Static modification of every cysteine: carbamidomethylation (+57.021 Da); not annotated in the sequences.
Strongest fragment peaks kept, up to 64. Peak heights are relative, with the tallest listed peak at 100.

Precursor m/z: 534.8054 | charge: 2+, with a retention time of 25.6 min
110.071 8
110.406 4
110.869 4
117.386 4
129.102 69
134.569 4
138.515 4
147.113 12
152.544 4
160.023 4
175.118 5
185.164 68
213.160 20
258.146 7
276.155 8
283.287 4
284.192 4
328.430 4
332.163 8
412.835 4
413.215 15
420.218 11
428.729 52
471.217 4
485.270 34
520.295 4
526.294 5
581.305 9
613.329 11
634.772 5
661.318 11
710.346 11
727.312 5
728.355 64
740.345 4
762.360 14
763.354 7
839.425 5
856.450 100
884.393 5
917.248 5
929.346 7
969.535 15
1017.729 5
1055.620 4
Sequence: VLKDSLHEK 0.70; else VLKN[+0.9840]SIHEK 0.20
Observed mass: 1067.596 Da
Fragment assignments, taking the likeliest candidate: y1 147.113, y2 276.155, y3 413.215, y4 526.294, y5 613.329, y6 728.355, y7 856.450, y7++ 428.729, y8 969.535, y8++ 485.270, b2 213.160, y1-H2O 129.102, y2-H2O 258.146, y6-H2O 710.346, y7-NH3 839.425, y7-NH3++ 420.218, a2 185.164, immonium H 110.071

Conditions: The sample was obtained from Homo sapiens. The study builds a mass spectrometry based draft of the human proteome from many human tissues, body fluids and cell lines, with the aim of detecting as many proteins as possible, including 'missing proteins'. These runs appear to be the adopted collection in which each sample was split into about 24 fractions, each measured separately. Proteins were digested with trypsin. MS2 fragmentation method: HCD.